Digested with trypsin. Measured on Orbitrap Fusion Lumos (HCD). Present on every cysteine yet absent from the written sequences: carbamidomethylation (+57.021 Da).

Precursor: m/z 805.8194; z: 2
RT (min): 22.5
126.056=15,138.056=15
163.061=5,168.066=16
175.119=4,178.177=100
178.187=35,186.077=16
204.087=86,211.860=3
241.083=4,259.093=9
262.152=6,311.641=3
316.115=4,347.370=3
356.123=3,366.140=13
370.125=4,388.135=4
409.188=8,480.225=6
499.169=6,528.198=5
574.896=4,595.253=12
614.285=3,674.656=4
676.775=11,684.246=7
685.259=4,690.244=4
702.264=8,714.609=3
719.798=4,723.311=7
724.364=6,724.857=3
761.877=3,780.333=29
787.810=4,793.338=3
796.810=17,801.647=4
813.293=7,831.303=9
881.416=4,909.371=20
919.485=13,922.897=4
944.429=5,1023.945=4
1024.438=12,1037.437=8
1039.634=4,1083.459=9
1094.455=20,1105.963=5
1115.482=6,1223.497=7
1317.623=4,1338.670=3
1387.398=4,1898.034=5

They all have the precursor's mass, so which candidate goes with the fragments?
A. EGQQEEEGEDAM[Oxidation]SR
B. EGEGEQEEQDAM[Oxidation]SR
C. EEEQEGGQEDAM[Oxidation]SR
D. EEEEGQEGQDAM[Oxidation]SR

EEEEGQEGQDAM[Oxidation]SR, choice D.

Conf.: 0.99
Explained peaks: y_7 780.33, y_8 909.37, y_10 1094.46, precursor-H2O++ 796.81, y_5 595.25, y_12++ 676.78, b_7 831.30, b_2 259.09, y_9 1037.44, y_3 409.19, b_6 702.26, y_6 723.31, b_7-H2O 813.29, b_6-H2O 684.25, y_11 1223.50, y_2 262.15, y_4 480.23, b_4-H2O 499.17, b_2-H2O 241.08, b_3-H2O 370.13, int. EEG 316.12, b_3 388.14, y_1 175.12